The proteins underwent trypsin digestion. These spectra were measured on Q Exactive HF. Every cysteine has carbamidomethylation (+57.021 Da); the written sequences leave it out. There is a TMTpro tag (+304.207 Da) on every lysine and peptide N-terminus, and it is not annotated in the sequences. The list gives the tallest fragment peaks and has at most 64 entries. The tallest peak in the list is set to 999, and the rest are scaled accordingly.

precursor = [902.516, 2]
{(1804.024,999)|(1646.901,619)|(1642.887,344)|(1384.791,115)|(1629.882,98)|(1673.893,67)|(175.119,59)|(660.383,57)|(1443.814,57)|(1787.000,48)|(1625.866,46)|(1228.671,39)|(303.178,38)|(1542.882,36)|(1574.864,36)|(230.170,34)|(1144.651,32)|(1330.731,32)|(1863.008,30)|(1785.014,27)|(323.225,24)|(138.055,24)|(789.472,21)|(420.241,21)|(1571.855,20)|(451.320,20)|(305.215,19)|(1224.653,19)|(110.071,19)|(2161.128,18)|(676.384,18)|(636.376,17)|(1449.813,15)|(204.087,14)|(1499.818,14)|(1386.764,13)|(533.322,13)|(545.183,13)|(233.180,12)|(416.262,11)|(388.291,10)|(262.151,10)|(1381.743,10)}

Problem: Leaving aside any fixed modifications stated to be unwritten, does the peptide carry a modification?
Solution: No.

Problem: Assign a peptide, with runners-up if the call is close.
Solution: DKYEWLVSR
How sure: 0.99

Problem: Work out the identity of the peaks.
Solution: y1 = 175.119, y2 = 262.151, tag ion = 305.215, b1 = 420.241, y5 = 660.383, b4 = 1144.651, b5 = 1330.731, y8 = 1384.791, b6 = 1443.814, b7 = 1542.882, parent = 1804.024

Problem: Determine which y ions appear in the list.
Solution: y1, y2, y5 and y8.

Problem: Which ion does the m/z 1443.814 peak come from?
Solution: m/z 1443.814: b6, the first 6 residues (DKYEWL), charge 1+.

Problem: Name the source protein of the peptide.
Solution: Rho GTPase-activating protein 35 (Arhgap35, P81128), residues 275 to 283 (other genes whose proteins hold it: 1).

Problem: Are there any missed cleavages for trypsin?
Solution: The peptide has 1, after K2.